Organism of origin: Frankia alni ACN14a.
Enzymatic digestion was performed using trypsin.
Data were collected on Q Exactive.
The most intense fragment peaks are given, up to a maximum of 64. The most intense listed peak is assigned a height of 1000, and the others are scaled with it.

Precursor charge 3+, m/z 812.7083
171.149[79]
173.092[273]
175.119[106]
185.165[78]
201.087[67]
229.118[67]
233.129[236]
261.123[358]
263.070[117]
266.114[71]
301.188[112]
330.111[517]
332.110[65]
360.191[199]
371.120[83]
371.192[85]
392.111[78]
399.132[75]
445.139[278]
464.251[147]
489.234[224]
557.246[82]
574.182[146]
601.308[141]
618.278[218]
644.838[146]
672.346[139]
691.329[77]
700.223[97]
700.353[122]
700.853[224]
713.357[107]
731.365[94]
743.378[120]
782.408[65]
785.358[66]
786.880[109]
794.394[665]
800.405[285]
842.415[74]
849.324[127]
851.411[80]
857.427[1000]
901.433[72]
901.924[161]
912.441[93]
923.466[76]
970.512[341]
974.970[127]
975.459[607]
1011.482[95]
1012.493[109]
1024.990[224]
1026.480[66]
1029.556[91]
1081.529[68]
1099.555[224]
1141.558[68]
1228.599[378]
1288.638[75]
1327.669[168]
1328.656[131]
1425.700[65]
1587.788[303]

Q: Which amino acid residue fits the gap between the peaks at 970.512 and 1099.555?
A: The spacing of 129.043 matches glutamate (E), whose residue mass is 129.043.

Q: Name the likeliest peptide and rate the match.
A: EAM[+15.9949]DESGIPYVEELGGAAHYGPK (near certain)

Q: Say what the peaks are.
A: 173.092 a2; 201.087 b2; 229.118 internal VE; 233.129 internal PY-CO; 261.123 internal PY; 263.070 internal M[+15.9949]D; 301.188 y3; 330.111 b3-H2O; 332.110 internal DES; 360.191 internal PYV; 392.111 internal M[+15.9949]DE; 445.139 b4-H2O; 464.251 y4; 489.234 internal PYVE; 574.182 b5-H2O; 601.308 y5; 618.278 internal PYVEE; 672.346 y6; 731.365 internal PYVEEL; 743.378 y7; 794.394 y15²⁺; 800.405 y8; 849.324 b8; 857.427 y9; 970.512 y10; 1099.555 y11; 1228.599 y12; 1327.669 y13; 1587.788 y15

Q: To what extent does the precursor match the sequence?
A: The m/z should be 812.7056 in theory, so the error is +3.3 ppm.

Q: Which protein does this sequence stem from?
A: Threonine--tRNA ligase (thrS, Q0RTX6), residues 468 to 490.

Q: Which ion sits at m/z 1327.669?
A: Peak m/z 1327.669 -> y13: the last 13 residues (VEELGGAAHYGPK), charge 1+.

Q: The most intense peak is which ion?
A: mz=857.427; ion=y9; description=the last 9 residues (GGAAHYGPK), charge 1+